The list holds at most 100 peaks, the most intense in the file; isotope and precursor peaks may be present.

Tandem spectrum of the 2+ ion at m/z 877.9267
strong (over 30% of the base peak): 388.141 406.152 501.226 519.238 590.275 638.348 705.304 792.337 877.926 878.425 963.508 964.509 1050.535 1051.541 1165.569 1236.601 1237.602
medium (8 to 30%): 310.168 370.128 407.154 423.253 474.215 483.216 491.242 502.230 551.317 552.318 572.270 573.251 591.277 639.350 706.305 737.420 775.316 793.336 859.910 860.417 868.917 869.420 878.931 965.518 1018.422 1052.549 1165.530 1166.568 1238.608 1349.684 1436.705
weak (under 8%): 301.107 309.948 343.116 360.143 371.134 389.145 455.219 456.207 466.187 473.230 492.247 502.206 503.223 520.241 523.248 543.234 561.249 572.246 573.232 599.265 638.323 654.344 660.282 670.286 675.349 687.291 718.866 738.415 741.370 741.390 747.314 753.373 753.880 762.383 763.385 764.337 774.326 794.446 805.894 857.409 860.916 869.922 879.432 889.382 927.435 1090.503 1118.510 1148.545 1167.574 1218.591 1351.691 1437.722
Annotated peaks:
m/z 423.253: y3+
m/z 551.317: y4+
m/z 638.348: y5+
m/z 737.420: y6+
m/z 963.508: y8+
m/z 1050.535: y9+
m/z 1165.569: y10+
m/z 1236.601: y11+
m/z 1349.684: y12+
m/z 675.349: y12++
m/z 1436.705: y13+
m/z 718.866: y13++
m/z 762.383: y14++
m/z 805.894: y15++
m/z 406.152: b4+
m/z 519.238: b5+
m/z 590.275: b6+
m/z 705.304: b7+
m/z 792.337: b8+
m/z 889.382: b9+
m/z 1018.422: b10+
m/z 1148.545: y10-NH3+
m/z 1218.591: y11-H2O+
m/z 753.373: y14-H2O++
m/z 753.880: y14-NH3++
m/z 301.107: b3-H2O+
m/z 388.141: b4-H2O+
m/z 501.226: b5-H2O+
m/z 572.270: b6-H2O+
m/z 687.291: b7-H2O+
m/z 774.326: b8-H2O+
m/z 491.242: a5+
m/z 764.337: a8+
m/z 868.917: parent-H2O++
m/z 877.926: parent++
m/z 654.344: int(PEVSQI)
m/z 389.145: b4-H2O+ 13C
m/z 407.154: b4+ 13C
m/z 492.247: a5+ 13C
m/z 502.230: b5-H2O+ 13C
m/z 520.241: b5+ 13C
m/z 552.318: y4+ 13C
m/z 591.277: b6+ 13C
m/z 639.350: y5+ 13C
m/z 706.305: b7+ 13C
m/z 793.336: b8+ 13C
m/z 869.420: parent-H2O++ 13C
m/z 869.922: parent-H2O++ 13C2
m/z 878.425: parent++ 13C
m/z 878.931: parent++ 13C2
m/z 879.432: parent++ 13C3
m/z 964.509: y8+ 13C
m/z 965.518: y8+ 13C2
m/z 1051.541: y9+ 13C
m/z 1052.549: y9+ 13C2
m/z 1166.568: y10+ 13C
m/z 1167.574: y10+ 13C2
m/z 1237.602: y11+ 13C
m/z 1238.608: y11+ 13C2
Hits:
* (cam)-SSSSLADSPEVSQIYK (0.85)
Mods: carbamidomethylation on the N-terminus
Calculated mass: 1753.8370 Da
Precursor mass error: +1.0 ppm
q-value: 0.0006
Protein match: Cilia- and flagella-associated protein 251 (Cfap251, E9Q743)
Location: 314-329
Organism: Mus musculus
Order not shown by the fragments: I14-K16

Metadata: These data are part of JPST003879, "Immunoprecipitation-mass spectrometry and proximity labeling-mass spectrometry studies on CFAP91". Sample species: Mus musculus. The sample: method: nanoLC-MS/MS, timsTOF Pro. The protease here was trypsin.